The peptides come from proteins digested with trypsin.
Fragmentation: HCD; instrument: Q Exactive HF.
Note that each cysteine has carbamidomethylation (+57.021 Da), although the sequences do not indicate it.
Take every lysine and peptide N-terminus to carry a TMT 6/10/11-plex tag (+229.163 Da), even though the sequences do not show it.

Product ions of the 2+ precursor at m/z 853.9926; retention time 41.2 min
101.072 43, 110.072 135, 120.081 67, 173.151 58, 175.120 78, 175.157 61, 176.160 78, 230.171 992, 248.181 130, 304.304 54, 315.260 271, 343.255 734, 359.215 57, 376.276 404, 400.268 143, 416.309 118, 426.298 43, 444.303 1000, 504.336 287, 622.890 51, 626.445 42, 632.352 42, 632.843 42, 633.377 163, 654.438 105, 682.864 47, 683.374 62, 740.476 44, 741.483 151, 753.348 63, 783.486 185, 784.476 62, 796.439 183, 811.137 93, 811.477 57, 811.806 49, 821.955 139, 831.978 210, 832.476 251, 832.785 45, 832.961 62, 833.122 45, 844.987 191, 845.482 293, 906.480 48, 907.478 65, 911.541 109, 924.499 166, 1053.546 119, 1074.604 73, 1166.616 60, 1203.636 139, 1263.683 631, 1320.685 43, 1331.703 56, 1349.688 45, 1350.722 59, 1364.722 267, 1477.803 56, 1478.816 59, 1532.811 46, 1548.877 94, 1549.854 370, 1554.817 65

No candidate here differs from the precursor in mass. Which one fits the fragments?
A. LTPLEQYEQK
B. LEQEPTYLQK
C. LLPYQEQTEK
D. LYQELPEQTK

Choice A (LTPLEQYEQK). Matched ions (b and y): 19 for A, 7 for B, 5 for C and 5 for D.

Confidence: almost certain
What each peak is: b2 (444.303); tag ion (230.171); b1 (343.255); y8 (1263.683); y1 (376.276); prec-17^2+ (845.482); y2 (504.336); a1 (315.260); y9 (1364.722); prec-18^2+ (844.987); b5 (783.486); y4 (796.439); y5 (924.499); y3 (633.377); b8 (1203.636); y6 (1053.546); a2 (416.309); b6 (911.541); b4 (654.438); b7 (1074.604); y5-17 (907.478); y7 (1166.616); b9 (1331.703); y5-18 (906.480); y9^2+ (682.864); b2-18 (426.298); Imm-Q (101.072); y8^2+ (632.352); a4 (626.445)